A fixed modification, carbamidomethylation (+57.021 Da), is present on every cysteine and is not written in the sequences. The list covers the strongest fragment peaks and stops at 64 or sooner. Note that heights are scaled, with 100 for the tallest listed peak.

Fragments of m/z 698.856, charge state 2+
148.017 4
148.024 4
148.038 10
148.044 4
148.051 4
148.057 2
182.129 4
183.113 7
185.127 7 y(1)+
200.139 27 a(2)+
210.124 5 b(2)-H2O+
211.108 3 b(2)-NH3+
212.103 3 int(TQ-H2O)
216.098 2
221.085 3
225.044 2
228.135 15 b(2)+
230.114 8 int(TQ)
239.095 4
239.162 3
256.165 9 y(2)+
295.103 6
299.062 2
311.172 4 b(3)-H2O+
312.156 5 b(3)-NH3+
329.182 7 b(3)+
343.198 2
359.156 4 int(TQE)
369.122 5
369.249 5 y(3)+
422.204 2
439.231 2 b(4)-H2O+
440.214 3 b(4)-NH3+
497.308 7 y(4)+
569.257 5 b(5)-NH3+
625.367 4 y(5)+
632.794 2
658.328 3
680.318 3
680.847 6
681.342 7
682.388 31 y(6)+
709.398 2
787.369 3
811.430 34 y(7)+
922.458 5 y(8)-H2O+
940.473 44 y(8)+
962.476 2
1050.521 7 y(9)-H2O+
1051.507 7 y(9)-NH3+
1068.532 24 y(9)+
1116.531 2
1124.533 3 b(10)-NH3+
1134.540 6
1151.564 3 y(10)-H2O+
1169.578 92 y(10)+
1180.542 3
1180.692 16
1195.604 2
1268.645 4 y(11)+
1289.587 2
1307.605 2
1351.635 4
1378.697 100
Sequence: QVTQEEGQQLAR(+10.01)
Confidence in the match: 99%
Elemental formula: C50[13C]6H95N15[15N]4O22
Share of listed intensity explained: 62%
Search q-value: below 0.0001
Protein's organism: Homo sapiens
Neutral mass: 1395.697 Da
Order taken from the database: none

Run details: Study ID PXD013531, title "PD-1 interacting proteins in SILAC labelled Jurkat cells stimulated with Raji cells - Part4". Taxonomy: Homo sapiens. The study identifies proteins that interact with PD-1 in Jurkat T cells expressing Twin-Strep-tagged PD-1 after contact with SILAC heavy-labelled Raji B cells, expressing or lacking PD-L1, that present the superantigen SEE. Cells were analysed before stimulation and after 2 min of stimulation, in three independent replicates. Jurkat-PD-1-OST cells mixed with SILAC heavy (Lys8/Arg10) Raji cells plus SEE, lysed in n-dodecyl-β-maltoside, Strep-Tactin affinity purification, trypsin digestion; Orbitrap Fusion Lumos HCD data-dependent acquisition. Sample details: strain: Jurkat T cells with heavy-labelled Raji B cells; material: PD-1-OST affinity-purified complexes from cell lysate; extract: Strep-Tactin affinity purification. Enzyme: trypsin. Acquired on Orbitrap Fusion Lumos. Fragment peaks have been charge-reduced to 1+ wherever their charge could be determined.